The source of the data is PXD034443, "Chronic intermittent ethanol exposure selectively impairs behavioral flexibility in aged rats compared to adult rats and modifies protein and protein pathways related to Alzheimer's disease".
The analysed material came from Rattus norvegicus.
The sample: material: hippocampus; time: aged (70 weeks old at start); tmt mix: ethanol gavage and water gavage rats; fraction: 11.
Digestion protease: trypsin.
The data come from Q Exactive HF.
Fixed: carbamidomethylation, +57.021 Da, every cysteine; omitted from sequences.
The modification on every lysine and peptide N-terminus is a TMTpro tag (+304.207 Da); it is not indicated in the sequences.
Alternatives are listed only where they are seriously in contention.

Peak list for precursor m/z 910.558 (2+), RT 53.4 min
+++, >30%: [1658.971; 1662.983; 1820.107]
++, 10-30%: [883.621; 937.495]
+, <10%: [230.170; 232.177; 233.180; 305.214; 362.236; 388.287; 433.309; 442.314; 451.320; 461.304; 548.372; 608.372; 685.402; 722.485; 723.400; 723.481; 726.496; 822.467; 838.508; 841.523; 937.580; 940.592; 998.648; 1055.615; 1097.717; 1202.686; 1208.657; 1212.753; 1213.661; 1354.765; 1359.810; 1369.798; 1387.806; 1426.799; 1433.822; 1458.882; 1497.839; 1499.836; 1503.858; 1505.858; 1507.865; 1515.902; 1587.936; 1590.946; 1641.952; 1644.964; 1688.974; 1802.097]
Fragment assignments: precursor (1820.11), y2 (883.62), b6 (937.50), y4 (1097.72), b4 (723.40), y3 (998.65), b2 (461.30), y1 (451.32), y6 (1359.81), tag ion (305.21), b7 (1369.80), b1 (362.24), y5 (1212.75), b3 (608.37), b5 (822.47), a2 (433.31), y7 (1458.88), b7^2 (685.40)
Peptide candidates: {"GVFDVDKK": 0.99}
Mods: only the fixed ones
Calculated monoisotopic mass: 1819.1025 Da
Matched intensity: 50%
Bond coverage: 7 of 7
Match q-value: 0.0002
Protein: Succinyl-CoA:3-ketoacid coenzyme A transferase 1, mitochondrial (Oxct1, B2GV06)
Protein positions: 474-481
Species: Rattus norvegicus
Residues the ladder does not order: none